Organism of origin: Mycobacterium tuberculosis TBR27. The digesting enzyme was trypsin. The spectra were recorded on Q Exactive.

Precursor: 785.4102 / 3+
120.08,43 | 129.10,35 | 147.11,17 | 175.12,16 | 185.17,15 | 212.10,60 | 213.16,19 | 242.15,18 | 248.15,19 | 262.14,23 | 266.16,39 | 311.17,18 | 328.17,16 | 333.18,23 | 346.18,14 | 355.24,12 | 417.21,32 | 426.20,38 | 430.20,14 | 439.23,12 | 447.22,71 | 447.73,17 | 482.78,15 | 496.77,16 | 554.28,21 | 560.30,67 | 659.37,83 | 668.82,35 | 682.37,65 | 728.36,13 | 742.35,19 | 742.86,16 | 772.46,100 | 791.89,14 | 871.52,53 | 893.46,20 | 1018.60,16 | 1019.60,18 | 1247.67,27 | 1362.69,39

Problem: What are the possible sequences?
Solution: HKPTFAPNVDGGDFVIVINADK
Certainty: 0.99

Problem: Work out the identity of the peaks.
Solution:
147.11: y1+
262.14: y2+
333.18: y3+
447.22: y4+
560.30: y5+
659.37: y6+
772.46: y7+
871.52: y8+
1018.60: y9+
1247.67: y12+
1362.69: y13+
266.16: b2+
682.37: b6+
893.46: b8+
496.77: b9++
554.28: b10++
668.82: b13++
742.35: b14++
791.89: b15++
129.10: y1-H2O+
430.20: y4-NH3+
248.15: b2-H2O+
185.17: internal-VI-CO
212.10: internal-PN
213.16: internal-VI
311.17: internal-PNV
328.17: internal-PTF-H2O
346.18: internal-PTF
417.21: internal-PTFA
426.20: internal-PNVD
120.08: imm(F)
742.86: b14++ M+1
1019.60: y9+ M+1

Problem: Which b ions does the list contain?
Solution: b2, b6, b8, b9, b10, b13, b14 and b15.